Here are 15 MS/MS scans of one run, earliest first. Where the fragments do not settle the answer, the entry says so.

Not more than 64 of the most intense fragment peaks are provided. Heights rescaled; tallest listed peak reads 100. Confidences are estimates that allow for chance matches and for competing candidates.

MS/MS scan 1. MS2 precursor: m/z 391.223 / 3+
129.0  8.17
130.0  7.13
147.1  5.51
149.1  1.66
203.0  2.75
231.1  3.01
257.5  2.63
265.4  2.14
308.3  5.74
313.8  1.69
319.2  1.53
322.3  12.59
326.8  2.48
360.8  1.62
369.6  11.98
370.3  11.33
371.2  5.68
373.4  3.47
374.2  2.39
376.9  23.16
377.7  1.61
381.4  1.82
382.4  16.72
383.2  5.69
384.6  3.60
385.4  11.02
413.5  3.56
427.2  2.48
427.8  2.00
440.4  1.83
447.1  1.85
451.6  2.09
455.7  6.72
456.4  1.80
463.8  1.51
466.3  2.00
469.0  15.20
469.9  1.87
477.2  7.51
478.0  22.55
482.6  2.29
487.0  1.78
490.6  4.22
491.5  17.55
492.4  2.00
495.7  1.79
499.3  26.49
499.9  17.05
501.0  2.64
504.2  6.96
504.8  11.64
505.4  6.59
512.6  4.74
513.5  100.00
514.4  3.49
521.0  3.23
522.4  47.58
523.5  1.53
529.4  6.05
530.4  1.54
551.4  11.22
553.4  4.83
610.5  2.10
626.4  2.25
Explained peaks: 147.1 y1 +K, 265.4 y5++, 322.3 b5++, 478.0 b8++ +PIT, 513.5 b9++ +A, 129.0 y1-H2O, 469.0 b8-H2O++, 385.4 precursor-H2O+++
Putative IDs:
  [Carbamyl]-ARSREPITAK	0.85
Formula: C48H86N18O16
Explained intensity: 34%
Measured neutral mass: 1170.647 Da
Residues whose order the peaks leave open: A1-E5, P6-T8

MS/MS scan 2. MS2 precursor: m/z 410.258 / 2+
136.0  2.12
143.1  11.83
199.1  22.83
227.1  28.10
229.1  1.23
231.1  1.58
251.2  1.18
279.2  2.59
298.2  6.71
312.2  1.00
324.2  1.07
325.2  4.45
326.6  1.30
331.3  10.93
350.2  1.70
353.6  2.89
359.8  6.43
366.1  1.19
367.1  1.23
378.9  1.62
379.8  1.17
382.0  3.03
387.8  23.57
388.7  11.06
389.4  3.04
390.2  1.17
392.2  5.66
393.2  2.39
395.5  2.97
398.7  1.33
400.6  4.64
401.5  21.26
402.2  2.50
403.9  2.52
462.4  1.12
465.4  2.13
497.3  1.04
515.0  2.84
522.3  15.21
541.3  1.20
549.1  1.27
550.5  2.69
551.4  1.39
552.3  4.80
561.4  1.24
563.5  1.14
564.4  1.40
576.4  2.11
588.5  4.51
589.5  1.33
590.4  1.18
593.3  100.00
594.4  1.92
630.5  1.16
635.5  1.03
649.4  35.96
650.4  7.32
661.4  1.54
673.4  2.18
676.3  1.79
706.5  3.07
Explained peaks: 522.3 y4, 593.3 y5 +A, 706.5 y6 +L, 227.1 b2 +LL, 298.2 b3 +A, 673.4 b6 +GFK[Carbamyl], 576.4 y5-NH3, 199.1 a2, 401.5 precursor-H2O++, 594.4 y5 isotope
Putative IDs:
  LLAGFK[Carbamyl]K	0.85
  LLAGFKK[Carbamyl]	0.05
Formula: C39H66N10O9
Explained intensity: 51%
Measured neutral mass: 818.501 Da
Residues whose order the peaks leave open: G4-K6

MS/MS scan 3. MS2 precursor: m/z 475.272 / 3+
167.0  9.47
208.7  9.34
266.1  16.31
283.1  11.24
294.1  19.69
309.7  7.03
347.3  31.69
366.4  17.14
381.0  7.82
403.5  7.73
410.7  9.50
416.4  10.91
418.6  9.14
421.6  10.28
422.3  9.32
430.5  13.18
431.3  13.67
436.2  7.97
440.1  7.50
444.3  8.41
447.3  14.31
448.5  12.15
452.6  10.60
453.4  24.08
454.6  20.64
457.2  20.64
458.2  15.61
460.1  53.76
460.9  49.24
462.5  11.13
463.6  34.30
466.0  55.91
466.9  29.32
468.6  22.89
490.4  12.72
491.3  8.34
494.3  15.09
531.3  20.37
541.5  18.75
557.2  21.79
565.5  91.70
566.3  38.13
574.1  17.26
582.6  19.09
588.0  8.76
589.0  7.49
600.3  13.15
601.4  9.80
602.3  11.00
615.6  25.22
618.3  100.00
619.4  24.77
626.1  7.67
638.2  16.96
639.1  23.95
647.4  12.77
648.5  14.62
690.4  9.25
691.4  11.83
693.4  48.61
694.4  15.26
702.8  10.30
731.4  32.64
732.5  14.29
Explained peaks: 416.4 y3 +RLK, 531.3 y4 +D, 618.3 y5 +S, 309.7 y5++, 731.4 y6 +L, 366.4 y6++, 430.5 y7++ +Q, 466.0 y8++ +A, 615.6 y11++ +VSI, 294.1 b2 +[Carbamidomethyl]-HV, 381.0 b3 +S, 494.3 b4 +I, 693.4 b6 +AQ, 347.3 b6++, 447.3 b8++ +LS, 600.3 y5-H2O, 167.0 a1, 266.1 a2 or y4++, 619.4 y5 isotope, 694.4 b6 isotope, 732.5 y6 isotope
Putative IDs:
  [Carbamidomethyl]-HVSIAQLSDRLK	0.80
  H[Carbamidomethyl]VSIAQLSDRLK	0.10
Measured neutral mass: 1422.794 Da

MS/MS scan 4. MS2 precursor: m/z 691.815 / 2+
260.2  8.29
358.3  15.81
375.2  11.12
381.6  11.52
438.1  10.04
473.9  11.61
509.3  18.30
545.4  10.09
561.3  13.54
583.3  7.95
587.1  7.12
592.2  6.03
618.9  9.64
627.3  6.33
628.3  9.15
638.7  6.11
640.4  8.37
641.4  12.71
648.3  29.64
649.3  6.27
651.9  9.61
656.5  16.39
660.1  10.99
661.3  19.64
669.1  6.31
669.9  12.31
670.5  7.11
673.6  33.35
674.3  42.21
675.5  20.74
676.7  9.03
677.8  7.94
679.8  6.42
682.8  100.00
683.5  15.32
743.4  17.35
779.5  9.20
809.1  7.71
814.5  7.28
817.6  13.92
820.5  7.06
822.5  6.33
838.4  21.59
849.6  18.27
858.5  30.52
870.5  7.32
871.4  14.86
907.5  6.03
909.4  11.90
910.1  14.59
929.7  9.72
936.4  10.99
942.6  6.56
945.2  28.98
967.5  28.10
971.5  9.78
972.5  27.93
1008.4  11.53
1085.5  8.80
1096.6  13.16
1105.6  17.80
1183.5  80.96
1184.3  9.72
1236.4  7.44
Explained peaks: 260.2 y2 +LK, 375.2 y3 +D, 561.3 y4 +W, 838.4 y6 +YN, 967.5 y7 +E, 1096.6 y8 +E, 1183.5 y9 +S, 592.2 y9++, 545.4 b5, 822.5 b7 +YN, 1008.4 b8 +W, 1236.4 b10 +DL, 358.3 y3-NH3, 820.5 y6-H2O, 583.3 y9-H2O++, 682.8 precursor-H2O++, 1184.3 y9 isotope
Putative IDs:
  [Carbamidomethyl]-AASEEYNWDLK	0.65
Measured neutral mass: 1381.615 Da

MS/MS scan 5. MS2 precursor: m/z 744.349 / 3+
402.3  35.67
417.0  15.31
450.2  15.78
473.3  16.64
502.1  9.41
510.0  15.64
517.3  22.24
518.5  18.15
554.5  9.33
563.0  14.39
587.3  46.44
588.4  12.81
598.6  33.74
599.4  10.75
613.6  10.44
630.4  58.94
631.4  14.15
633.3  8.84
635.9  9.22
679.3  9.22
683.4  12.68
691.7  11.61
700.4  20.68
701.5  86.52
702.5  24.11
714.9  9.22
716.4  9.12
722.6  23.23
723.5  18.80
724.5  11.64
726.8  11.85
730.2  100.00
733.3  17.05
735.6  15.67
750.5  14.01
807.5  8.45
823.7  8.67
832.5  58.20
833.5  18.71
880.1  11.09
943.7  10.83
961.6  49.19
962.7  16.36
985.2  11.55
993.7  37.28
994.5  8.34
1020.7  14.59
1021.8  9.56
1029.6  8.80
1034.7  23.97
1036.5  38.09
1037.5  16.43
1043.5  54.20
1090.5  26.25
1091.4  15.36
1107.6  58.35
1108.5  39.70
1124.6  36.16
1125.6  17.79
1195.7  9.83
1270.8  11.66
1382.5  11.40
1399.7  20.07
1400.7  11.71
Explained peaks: 402.3 y3 +RVK, 517.3 y4 +D, 630.4 y5 +L, 701.5 y6 +A, 832.5 y7 +M, 417.0 y7++, 961.6 y8 +E, 1124.6 y9 +Y, 563.0 y9++, 1195.7 y10 +A, 598.6 y10++, 880.1 y15++, 473.3 b3 +[Carbamyl]-RC[Carbamidomethyl]L, 587.3 b4 +N, 750.5 b5 +Y, 807.5 b6 +G, 1036.5 b8 +ND, 1107.6 b9 +A, 635.9 b10++ +Y, 1399.7 b11 +E, 700.4 b11++, 993.7 b16++, 683.4 y6-H2O, 733.3 b5-NH3, 588.4 b4 isotope, 631.4 y5 isotope, 702.5 y6 isotope, 833.5 y7 isotope, 962.7 y8 isotope, 1037.5 b8 isotope, 1108.5 b9 isotope, 1125.6 y9 isotope, 1400.7 b11 isotope
Putative IDs:
  [Carbamyl]-RC[Carbamidomethyl]LNYGNDAYEMALDRVK	0.80
Measured neutral mass: 2230.025 Da

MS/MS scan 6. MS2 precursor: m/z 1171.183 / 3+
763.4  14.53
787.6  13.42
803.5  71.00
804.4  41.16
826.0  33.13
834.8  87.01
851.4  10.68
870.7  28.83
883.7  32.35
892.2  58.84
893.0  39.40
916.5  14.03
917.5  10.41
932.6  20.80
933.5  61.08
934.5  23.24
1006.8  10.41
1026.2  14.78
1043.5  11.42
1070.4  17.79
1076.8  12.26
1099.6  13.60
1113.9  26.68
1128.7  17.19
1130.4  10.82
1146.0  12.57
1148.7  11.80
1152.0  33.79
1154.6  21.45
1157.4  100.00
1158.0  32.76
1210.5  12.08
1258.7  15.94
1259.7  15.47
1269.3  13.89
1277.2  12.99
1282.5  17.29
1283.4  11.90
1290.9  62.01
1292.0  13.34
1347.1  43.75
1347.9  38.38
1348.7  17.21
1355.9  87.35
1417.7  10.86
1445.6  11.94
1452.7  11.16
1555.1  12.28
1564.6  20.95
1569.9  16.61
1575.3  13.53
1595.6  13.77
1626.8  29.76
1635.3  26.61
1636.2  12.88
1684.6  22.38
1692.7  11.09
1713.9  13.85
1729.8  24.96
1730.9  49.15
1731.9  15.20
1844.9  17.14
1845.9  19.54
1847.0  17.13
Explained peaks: 803.5 y8, 932.6 y9 +E, 1258.7 y11 +YY, 1729.8 y17, 1844.9 y18 +D, 933.5 b7, 834.8 b13++, 892.2 b14++ +D, 1290.9 b22++, 916.5 b7-NH3, 804.4 y8 isotope, 917.5 b7-NH3 isotope, 934.5 b7 isotope, 1259.7 y11 isotope, 1845.9 y18 isotope
Putative IDs:
  [Carbamyl]-VNNYQRDGQMRFDDNGGGSVYYEPNSFGGPK	0.35
Measured neutral mass: 3510.527 Da

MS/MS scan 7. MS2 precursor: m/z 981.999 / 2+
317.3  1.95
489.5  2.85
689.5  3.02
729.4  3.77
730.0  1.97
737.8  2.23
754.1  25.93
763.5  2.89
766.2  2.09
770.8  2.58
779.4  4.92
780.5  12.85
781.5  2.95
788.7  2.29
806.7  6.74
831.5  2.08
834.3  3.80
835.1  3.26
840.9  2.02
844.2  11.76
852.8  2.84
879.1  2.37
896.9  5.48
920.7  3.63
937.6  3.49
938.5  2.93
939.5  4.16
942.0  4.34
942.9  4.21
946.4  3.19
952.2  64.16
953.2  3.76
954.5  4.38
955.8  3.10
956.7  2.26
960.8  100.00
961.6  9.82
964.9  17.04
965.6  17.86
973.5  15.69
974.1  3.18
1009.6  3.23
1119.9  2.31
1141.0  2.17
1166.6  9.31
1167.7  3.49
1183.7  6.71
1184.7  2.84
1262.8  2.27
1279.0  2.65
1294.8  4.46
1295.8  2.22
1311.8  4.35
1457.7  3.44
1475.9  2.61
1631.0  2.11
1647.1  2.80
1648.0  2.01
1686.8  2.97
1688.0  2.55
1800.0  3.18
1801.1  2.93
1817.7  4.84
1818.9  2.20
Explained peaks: 317.3 y3 +GIK, 489.5 y5 +TA, 1009.6 y9, 689.5 y12++ +VLR, 754.1 y13++ +E, 954.5 b8, 1183.7 b10 +ND, 1311.8 b11 +Q, 763.5 y7-NH3, 937.6 b8-NH3, 1166.6 b10-NH3, 1294.8 b11-NH3, 1457.7 b12-NH3, 1686.8 b15-NH3, 1800.0 b16-NH3, 780.5 y7 or b7-H2O, 1167.7 b10-NH3 isotope, 1184.7 b10 isotope, 1295.8 b11-NH3 isotope, 1801.1 b16-NH3 isotope
Putative IDs:
  [Carbamyl]-QAVDEVLRNDQYTAGIK	0.80
Measured neutral mass: 1961.983 Da

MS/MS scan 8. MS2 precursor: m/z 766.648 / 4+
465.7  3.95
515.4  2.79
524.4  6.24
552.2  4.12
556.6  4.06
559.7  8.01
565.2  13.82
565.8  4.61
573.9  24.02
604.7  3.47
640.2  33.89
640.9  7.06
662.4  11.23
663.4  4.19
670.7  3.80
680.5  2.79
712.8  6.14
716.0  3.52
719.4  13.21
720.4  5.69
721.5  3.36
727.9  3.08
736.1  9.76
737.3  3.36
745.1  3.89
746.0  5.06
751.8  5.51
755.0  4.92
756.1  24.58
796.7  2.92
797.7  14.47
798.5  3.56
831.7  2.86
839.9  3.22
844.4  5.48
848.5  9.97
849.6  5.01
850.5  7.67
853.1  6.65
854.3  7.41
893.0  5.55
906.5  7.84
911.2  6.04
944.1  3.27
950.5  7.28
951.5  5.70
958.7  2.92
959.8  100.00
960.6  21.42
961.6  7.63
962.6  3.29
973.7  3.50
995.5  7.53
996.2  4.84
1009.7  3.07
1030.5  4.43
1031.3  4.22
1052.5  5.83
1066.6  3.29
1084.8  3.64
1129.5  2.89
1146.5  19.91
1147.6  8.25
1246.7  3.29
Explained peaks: 662.4 y6, 719.4 y7 +G, 848.5 y8 +E, 1246.7 y12, 680.5 y13++ +I, 716.0 y14++ +A, 797.7 y15++ +Y, 959.8 y18++ +PNI, 640.2 y18+++, 1146.5 b9, 573.9 b9++, 736.1 b12++ +PNI, 995.5 b17++, 1129.5 b9-NH3, 663.4 y6 isotope, 720.4 y7 isotope, 849.6 y8 isotope, 1147.6 b9 isotope
Putative IDs:
  [Carbamyl]-TDKQC[Carbamidomethyl]RTNVPNIYAIGDIIEGPPLAHK	0.55
  TDK[Carbamyl]QC[Carbamidomethyl]RTNVPNIYAIGDIIEGPPLAHK	0.10
Measured neutral mass: 3062.563 Da

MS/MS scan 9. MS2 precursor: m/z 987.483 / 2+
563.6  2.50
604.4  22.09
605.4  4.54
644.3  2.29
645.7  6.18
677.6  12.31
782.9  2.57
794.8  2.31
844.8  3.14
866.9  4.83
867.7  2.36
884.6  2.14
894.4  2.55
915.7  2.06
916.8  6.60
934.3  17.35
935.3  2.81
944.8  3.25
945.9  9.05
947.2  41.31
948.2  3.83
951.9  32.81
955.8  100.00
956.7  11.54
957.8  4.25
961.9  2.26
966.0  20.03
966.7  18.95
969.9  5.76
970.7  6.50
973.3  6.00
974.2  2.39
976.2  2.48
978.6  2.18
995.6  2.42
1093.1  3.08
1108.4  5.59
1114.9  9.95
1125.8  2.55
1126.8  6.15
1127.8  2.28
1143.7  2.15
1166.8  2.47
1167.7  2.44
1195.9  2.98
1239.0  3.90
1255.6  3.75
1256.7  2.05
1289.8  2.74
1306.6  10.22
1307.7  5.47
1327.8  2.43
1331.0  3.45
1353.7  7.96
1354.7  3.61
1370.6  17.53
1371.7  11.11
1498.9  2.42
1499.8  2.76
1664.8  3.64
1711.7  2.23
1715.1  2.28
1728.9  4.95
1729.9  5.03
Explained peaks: 604.4 y6, 677.6 y12++, 995.6 b8, 1255.6 b10 +LM[Oxidation], 1370.6 b11 +D, 1498.9 b13 +GA, 1728.9 b15 +TE, 1711.7 b15-NH3, 605.4 y6 isotope, 1256.7 b10 isotope, 1371.7 b11 isotope, 1499.8 b13 isotope, 1729.9 b15 isotope
Putative IDs:
  [Carbamyl]-VVTYDFARLM[Oxidation]DGATEVK	0.85
Formula: C86H136N22O29S
Explained intensity: 18%
Measured neutral mass: 1972.951 Da
Residues whose order the peaks leave open: V1-D5, F6-R8, L9-M10, G12-A13, T14-E15, V16-K17

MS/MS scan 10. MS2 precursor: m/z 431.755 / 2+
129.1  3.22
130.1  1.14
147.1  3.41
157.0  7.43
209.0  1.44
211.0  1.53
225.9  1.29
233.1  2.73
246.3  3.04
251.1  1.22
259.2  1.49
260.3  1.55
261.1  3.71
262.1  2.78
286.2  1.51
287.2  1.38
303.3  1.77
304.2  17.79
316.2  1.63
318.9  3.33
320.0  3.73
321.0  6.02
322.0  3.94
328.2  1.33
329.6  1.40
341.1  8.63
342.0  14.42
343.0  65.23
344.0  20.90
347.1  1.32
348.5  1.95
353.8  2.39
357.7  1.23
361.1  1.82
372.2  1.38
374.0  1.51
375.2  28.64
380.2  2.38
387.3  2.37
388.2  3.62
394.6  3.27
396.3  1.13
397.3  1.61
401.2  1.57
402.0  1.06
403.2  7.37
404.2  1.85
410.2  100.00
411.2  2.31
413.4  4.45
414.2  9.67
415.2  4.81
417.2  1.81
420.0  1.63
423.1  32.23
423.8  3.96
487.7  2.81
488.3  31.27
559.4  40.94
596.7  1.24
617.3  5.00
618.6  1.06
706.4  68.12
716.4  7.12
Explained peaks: 147.1 y1 +K, 246.3 y2 +V, 488.3 y4 +LE, 559.4 y5 +A, 706.4 y6 +F, 353.8 y6++, 157.0 b1 +[Carbamyl]-L, 304.2 b2 +F, 617.3 b5 +ALE, 716.4 b6 +V, 375.2 b3 or y3, 423.1 precursor-H2O++
Putative IDs:
  [Carbamyl]-LFALEVK	0.80
Measured neutral mass: 861.495 Da

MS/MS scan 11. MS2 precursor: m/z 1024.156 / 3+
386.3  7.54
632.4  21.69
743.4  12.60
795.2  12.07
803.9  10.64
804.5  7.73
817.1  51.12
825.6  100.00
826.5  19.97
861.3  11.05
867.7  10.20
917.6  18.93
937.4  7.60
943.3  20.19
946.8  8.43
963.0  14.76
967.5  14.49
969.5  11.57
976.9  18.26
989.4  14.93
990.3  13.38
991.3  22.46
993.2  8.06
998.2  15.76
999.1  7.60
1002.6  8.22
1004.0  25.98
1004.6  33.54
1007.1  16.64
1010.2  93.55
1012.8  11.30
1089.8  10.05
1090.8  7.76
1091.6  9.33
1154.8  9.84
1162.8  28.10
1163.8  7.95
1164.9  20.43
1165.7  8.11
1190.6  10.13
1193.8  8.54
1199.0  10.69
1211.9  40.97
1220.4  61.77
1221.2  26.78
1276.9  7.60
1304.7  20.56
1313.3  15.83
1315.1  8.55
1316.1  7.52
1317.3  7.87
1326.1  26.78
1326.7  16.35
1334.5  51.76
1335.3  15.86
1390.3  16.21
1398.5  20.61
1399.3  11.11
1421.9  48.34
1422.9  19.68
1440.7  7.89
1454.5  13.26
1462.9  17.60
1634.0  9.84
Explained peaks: 632.4 y5, 1421.9 y12, 804.5 y14++ +AD, 1164.9 y20++, 743.4 b6, 825.6 b14++, 917.6 b16++ +AL, 991.3 b17++ +F, 1162.8 b20++ +TLE, 1220.4 b21++ +D, 1276.9 b22++ +I, 1334.5 b23++ +D, 1398.5 b24++ +Q, 1462.9 b25++ +E, 386.3 y3-H2O, 861.3 b15++ or y22-H2O+++, 989.4 y8 or b8, 1422.9 y12 isotope
Putative IDs:
  [Carbamyl]-QNGERDFVFNRGADALFTLEDIDQEK	0.65
Measured neutral mass: 3069.446 Da

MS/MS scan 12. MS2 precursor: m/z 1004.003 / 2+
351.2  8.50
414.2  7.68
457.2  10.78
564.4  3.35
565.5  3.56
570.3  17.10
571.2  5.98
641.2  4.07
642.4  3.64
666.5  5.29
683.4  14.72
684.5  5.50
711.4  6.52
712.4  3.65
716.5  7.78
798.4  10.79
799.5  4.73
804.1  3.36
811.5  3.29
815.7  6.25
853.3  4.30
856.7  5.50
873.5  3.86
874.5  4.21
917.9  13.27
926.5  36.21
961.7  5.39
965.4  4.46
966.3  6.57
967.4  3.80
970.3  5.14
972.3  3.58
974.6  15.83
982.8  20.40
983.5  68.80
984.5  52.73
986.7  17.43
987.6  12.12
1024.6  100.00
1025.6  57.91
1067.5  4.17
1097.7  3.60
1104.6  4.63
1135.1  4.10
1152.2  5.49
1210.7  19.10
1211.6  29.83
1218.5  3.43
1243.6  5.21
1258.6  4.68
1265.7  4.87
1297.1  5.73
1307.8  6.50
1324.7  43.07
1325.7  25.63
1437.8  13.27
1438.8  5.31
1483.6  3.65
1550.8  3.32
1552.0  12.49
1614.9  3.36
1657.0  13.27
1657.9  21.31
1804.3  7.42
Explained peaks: 351.2 y3 +FGK, 564.4 y5 +NV, 711.4 y6 +F, 798.4 y7 +S, 1024.6 y9 +PE, 1210.7 y10 +W, 1324.7 y11 +N, 1437.8 y12 +I, 1550.8 y13 +L, 457.2 b4, 570.3 b5 +L, 683.4 b6 +I, 983.5 b8 +NW, 1657.0 b14, 666.5 b6-NH3, 571.2 b5 isotope, 684.5 b6 isotope, 712.4 y6 isotope, 799.5 y7 isotope, 984.5 b8 isotope, 1025.6 y9 isotope, 1325.7 y11 isotope, 1438.8 y12 isotope
Putative IDs:
  [Carbamyl]-LNGELINWPESFNVFGK	0.85
Formula: C93H135N23O27
Explained intensity: 60%
Measured neutral mass: 2005.991 Da
Residues whose order the peaks leave open: L1-E4, P9-E10, N13-V14, F15-K17

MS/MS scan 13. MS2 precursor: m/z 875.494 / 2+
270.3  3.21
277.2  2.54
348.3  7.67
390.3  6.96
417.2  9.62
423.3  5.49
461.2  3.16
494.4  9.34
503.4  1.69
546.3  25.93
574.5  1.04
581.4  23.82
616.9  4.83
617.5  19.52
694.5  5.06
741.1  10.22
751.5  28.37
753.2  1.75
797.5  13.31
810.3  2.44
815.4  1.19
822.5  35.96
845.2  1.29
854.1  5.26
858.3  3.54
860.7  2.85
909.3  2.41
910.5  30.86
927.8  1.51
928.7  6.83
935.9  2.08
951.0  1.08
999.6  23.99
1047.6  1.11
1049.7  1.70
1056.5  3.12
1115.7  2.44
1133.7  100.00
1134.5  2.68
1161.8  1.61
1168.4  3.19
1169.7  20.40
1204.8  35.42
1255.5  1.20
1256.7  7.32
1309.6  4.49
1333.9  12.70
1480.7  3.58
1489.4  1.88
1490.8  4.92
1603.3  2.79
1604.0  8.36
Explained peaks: 423.3 y3 +YLK, 494.4 y4 +A, 581.4 y5 +S, 694.5 y6 +I, 751.5 y7 +G, 822.5 y8 +A, 1133.7 y11 +PTI, 1204.8 y12 +A, 1333.9 y13 +E, 1480.7 y14 +F, 741.1 y14++, 270.3 b2 +[Carbamyl]-LL, 417.2 b3 +F, 546.3 b4 +E, 617.5 b5 +A, 928.7 b8 +PTI, 999.6 b9 +A, 1056.5 b10 +G, 1169.7 b11 +I, 1256.7 b12 +S, 1490.8 b14 +AY, 1604.0 b15 +L, 1115.7 y11-H2O, 797.5 b7-H2O, 910.5 b8-H2O, 1309.6 b13-H2O
Putative IDs:
  [Carbamyl]-LLFEAPTIAGISAYLK	0.90
Formula: C83H132N18O23
Explained intensity: 87%
Measured neutral mass: 1748.973 Da
Residues whose order the peaks leave open: L1-L2, P6-I8

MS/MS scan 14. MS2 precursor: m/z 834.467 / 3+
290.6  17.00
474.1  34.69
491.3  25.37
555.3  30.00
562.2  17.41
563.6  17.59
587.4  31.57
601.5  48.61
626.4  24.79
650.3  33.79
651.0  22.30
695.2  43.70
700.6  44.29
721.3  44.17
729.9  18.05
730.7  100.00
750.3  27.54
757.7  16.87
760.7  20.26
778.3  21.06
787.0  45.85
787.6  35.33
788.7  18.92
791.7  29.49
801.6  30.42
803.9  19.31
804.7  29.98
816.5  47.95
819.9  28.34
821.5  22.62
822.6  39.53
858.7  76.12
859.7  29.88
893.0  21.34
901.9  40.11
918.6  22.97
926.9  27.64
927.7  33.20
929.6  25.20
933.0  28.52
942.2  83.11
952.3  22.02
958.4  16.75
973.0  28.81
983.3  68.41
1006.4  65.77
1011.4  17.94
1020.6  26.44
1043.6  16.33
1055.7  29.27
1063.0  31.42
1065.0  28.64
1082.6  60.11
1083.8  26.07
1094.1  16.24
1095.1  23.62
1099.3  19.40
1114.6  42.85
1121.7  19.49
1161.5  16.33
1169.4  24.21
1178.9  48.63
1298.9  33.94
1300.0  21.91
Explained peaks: 601.5 y5, 700.6 y6 +V, 801.6 y7 +T, 858.7 y8 +G, 929.6 y9 +A, 1006.4 y20++, 1063.0 y21++ +L, 491.3 b4, 562.2 b5 +A, 1055.7 b10, 695.2 b13++ +VAY, 730.7 b14++ +A, 787.0 b15++ +L, 822.6 b16++ +A, 901.9 b18++ +GT, 1065.0 b21++ +VNI, 1121.7 b22++ +N, 778.3 b15-H2O++, 942.2 b19-H2O++, 1169.4 b23-H2O++, 859.7 y8 isotope
Putative IDs:
  [Carbamyl]-GNYLASPPLVVAYALAGTVNINLK	0.40
Measured neutral mass: 2500.379 Da

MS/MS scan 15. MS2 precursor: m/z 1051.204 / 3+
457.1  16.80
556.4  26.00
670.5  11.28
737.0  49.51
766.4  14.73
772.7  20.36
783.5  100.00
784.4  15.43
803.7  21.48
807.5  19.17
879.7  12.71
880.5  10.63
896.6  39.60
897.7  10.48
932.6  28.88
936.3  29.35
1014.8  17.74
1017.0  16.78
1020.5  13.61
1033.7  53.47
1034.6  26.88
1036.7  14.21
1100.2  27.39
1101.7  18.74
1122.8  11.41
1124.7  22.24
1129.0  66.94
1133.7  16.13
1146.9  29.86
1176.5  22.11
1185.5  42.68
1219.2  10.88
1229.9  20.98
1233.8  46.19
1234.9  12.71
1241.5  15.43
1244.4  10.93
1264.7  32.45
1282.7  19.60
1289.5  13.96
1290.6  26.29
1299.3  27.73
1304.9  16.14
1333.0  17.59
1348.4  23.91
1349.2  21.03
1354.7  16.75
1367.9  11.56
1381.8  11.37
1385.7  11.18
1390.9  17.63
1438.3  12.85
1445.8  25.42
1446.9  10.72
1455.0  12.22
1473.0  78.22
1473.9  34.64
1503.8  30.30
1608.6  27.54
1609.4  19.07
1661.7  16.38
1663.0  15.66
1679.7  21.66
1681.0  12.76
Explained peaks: 803.7 y7, 932.6 y8 +E, 1033.7 y9 +T, 1146.9 y10 +L, 1233.8 y11 +S, 1304.9 y12 +A, 1473.0 y14 +PA, 737.0 y14++, 772.7 y15++ +A, 1014.8 y19++, 1100.2 y21++ +NG, 1129.0 y22++ +G, 1185.5 y23++ +L, 1348.4 y26++ +VNL, 457.1 b5, 670.5 b7 +VN, 783.5 b8 +L, 896.6 b9 +L, 1124.7 b12 +GNG, 1282.7 b14 +SA, 1445.8 b15 +Y, 1679.7 b17 +YA, 1354.7 b27++, 766.4 b8-NH3, 1264.7 b14-H2O, 1101.7 b23-H2O++, 556.4 b6 or y5-NH3, 1290.6 b26++ or y25-NH3++, 784.4 b8 isotope, 897.7 b9 isotope, 1034.6 y9 isotope, 1234.9 y11 isotope, 1473.9 y14 isotope
Putative IDs:
  [Carbamyl]-GGGEIVNLLGNGSAYYAPAASLTEMVEAILK	0.70
Measured neutral mass: 3150.590 Da

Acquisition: The sample material stems from Bacillus subtilis subsp. subtilis str. 168. Recorded for this sample: strain: 168 trp+; material: cells; extract: Lys-C digest; method: LTQ Orbitrap Elite, CID. Note that fragmentation was by CID. Expect fragment mass errors of up to 0.5 m/z.